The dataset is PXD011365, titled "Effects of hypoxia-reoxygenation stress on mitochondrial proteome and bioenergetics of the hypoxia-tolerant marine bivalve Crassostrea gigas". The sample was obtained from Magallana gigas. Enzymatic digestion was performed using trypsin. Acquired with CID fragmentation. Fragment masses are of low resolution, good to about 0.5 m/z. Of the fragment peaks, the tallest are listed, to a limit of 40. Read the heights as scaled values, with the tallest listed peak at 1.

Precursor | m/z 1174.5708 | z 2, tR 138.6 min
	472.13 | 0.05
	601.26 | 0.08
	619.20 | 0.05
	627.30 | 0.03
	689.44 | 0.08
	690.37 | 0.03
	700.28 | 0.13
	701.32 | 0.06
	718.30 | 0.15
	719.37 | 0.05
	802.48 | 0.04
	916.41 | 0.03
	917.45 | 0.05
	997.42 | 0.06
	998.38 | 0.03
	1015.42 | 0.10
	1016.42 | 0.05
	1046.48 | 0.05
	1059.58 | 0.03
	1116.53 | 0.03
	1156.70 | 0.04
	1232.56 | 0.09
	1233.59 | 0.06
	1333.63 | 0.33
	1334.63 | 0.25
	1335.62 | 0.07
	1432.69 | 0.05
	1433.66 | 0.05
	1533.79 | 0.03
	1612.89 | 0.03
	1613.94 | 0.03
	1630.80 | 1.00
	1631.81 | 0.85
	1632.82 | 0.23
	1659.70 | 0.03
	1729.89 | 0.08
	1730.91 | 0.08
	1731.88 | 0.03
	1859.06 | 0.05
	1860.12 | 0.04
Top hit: ETC[Carbamidomethyl]VEVPTVTWEDIGGLESVK (confidence 0.99)
Mods: carbamidomethylation on C3
Molecular formula: C102H162N24O37S
Mass error: +0.7 ppm
Explained intensity: 87%
Measured neutral mass: 2347.127 Da
Peak assignments: 472.13 -> b4-H2O; 601.26 -> b5-H2O; 619.20 -> b5; 689.44 -> y7; 700.28 -> b6-H2O; 701.32 -> b6-H2O 13C; 718.30 -> b6; 719.37 -> b6 13C; 802.48 -> y8; 916.41 -> b8; 917.45 -> y9; 997.42 -> b9-H2O; 1015.42 -> b9; 1016.42 -> b9 13C; 1046.48 -> y10; 1059.58 -> y19^2; 1116.53 -> b10; 1232.56 -> y11; 1233.59 -> y11 13C; 1333.63 -> y12; 1334.63 -> y12 13C; 1432.69 -> y13; 1433.66 -> y13 13C; 1533.79 -> y14; 1612.89 -> y15-H2O; 1630.80 -> y15; 1631.81 -> y15 13C; 1659.70 -> b14; 1729.89 -> y16; 1730.91 -> y16 13C